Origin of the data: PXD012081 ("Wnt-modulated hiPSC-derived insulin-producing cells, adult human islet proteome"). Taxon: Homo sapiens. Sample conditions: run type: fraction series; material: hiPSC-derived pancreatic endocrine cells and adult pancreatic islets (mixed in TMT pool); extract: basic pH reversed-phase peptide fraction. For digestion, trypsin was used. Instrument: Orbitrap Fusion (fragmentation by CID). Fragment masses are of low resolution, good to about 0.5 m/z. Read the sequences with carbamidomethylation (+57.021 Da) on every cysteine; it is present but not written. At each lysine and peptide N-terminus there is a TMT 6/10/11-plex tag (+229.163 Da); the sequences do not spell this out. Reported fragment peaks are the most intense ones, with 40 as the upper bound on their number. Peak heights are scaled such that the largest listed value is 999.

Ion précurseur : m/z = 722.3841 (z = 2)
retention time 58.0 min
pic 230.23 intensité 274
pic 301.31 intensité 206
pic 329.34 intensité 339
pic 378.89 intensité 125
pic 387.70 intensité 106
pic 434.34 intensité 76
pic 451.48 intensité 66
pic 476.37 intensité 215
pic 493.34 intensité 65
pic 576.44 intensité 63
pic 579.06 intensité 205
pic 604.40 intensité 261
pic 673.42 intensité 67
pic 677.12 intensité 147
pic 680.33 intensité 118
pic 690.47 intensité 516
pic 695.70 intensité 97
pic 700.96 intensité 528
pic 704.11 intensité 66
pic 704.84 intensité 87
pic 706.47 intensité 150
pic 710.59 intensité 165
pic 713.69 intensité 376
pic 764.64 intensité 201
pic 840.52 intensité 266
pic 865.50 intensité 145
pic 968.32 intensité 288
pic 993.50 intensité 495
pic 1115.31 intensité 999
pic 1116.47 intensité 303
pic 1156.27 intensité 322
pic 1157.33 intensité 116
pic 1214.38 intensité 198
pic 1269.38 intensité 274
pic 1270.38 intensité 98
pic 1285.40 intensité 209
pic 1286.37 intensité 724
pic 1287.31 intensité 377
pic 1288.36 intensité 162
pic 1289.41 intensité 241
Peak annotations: 301.31 = a1 | 329.34 = b1 | 434.34 = y3-17 | 451.48 = y3 | 476.37 = b2 | 576.44 = a3 | 604.40 = b3 | 680.33 = y5 | 713.69 = p-18^2 | 764.64 = b4 | 840.52 = y6 | 865.50 = b5 | 968.32 = y7 | 993.50 = b6 | 1115.31 = y8 | 1116.47 = y8+i | 1156.27 = b7 | 1157.33 = b7+i
Candidates:
  VFQCTQYIR (99%)
Calculated monoisotopic mass: 1442.7543 Da
Error: -0.5 ppm
Explained intensity: 50%
Cleavages seen: 7 of 8
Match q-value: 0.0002
Precursor neutral mass: 1442.754 Da
Order taken from the database: I8-R9